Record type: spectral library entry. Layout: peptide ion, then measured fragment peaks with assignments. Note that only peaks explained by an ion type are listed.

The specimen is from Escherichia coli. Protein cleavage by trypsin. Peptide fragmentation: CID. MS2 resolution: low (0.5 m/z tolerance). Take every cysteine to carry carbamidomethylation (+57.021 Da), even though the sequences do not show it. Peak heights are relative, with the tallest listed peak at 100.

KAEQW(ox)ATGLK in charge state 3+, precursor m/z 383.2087
317.18 6 y_3
330.21 21 b_5++
365.31 53 b_6++
377.24 100 p-H2O+++
418.13 20 y_4
457.16 6 b_4
489.23 16 y_5
490.19 3 y_5 13C
659.21 4 b_5
Confidence: 0.90

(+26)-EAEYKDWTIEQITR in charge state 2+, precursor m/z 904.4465
356.07 10 b_3
517.17 19 y_4
646.18 18 y_5
726.85 30 y_11++
744.25 12 b_6-H2O
759.43 22 y_6
760.37 7 y_6 13C
762.23 20 b_6
791.36 16 y_12++
826.77 11 y_13++
860.19 53 y_7
895.56 50 p-H2O++
930.21 6 b_7-H2O
948.34 16 b_7
1046.43 63 y_8
1047.40 18 y_8 13C
1161.47 100 y_9
1289.43 16 y_10
1290.58 12 y_10 13C
1452.74 9 y_11
Confidence: 0.85

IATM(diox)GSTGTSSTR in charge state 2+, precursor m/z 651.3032
286.14 2 b_3
363.12 5 y_3
431.11 4 b_4-H2O
449.04 4 b_4
450.14 14 y_4
450.97 5 y_4 13C
488.10 5 b_5-H2O
551.19 9 y_5
552.09 2 y_5 13C
559.13 42 y_11++
575.19 5 b_6-H2O
594.54 12 y_12++
608.20 23 y_6
609.19 10 y_6 13C
642.45 100 p-H2O++
676.22 7 b_7-H2O
677.22 2 b_7-H2O 13C
709.21 13 y_7
710.21 8 y_7 13C
796.24 7 y_8
797.24 3 y_8 13C
834.31 4 b_9-H2O
852.32 2 b_9
853.29 27 y_9
854.24 14 y_9 13C
921.27 3 b_10-H2O
1016.30 7 y_10
1117.32 11 y_11
1118.36 7 y_11 13C
Confidence: 0.90